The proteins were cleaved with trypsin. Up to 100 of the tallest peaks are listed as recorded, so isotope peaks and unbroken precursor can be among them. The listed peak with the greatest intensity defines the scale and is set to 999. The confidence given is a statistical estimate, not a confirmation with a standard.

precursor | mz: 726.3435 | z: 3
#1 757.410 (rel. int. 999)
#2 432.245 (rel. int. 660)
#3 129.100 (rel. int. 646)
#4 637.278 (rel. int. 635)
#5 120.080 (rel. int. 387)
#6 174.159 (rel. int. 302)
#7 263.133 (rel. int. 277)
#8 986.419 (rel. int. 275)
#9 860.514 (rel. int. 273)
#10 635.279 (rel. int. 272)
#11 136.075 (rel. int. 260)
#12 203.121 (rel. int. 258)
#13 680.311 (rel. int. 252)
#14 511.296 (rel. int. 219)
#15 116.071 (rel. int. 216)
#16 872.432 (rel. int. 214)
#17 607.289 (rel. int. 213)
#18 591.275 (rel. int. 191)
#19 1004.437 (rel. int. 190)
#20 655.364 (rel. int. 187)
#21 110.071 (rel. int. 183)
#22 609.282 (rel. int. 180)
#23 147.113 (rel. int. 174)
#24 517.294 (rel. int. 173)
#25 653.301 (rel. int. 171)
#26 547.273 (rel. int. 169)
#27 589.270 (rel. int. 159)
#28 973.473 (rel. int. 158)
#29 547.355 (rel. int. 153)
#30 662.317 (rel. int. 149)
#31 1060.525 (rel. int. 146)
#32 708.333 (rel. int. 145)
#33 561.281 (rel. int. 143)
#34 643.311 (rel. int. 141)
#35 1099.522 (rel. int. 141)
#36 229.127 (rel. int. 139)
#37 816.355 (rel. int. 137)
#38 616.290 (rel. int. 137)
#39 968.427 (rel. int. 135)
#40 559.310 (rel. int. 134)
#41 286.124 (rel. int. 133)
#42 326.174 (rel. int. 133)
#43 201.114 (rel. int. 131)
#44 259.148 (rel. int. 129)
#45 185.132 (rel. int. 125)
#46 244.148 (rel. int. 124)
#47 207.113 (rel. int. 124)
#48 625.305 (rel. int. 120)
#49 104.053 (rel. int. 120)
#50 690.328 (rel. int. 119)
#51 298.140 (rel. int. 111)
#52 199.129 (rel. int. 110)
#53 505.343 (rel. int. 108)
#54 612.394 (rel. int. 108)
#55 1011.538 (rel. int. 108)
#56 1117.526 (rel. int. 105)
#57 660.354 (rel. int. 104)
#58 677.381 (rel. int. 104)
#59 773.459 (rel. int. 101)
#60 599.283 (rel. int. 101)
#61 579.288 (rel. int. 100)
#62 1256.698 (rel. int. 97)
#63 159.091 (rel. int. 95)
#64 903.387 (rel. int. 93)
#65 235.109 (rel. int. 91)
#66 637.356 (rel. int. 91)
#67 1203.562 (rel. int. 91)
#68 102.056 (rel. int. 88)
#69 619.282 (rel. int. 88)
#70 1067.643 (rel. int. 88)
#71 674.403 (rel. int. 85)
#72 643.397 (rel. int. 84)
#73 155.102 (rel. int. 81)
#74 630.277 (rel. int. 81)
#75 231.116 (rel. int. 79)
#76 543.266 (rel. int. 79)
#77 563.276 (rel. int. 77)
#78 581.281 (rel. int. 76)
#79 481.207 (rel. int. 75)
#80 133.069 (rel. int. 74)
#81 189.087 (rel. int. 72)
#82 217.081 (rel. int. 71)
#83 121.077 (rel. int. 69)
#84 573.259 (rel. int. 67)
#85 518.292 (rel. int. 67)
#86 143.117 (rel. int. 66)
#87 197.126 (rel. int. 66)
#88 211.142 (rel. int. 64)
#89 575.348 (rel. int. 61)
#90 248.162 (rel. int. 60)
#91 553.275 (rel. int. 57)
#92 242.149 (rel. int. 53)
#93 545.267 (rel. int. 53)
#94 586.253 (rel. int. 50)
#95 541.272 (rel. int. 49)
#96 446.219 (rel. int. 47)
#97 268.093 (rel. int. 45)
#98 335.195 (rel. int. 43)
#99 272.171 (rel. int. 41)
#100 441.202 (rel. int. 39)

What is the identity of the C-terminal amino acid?
That is lysine (K).

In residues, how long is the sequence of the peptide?
Peptide length = 19 residues.

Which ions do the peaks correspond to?
757.410  y7+
432.245  y4+
120.080  immonium F
986.419  b8-H2O+
203.121  a2+
116.071  y2-NH3++
872.432  y8+
1004.437  b8+
110.071  immonium H
147.113  y1+
653.301  b11++
547.273  y5+
973.473  y9+
1060.525  y10+
1099.522  b9-H2O+
816.355  b6+
326.174  internal DPL
104.053  immonium M
1117.526  b9+
660.354  y6+
159.091  y3-H2O++
903.387  b7+
630.277  b5+
231.116  b2+
248.162  y2+
335.195  y3+
441.202  internal DPLD

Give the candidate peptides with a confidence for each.
MVFDHWSTLSTDPLDPSTK (confident)

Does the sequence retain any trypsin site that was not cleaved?
It has none.

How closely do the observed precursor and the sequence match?
Against the calculated m/z of 726.3455, the error is -2.8 ppm.

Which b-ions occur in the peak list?
b2, b5, b6, b7, b8, b9 and b11.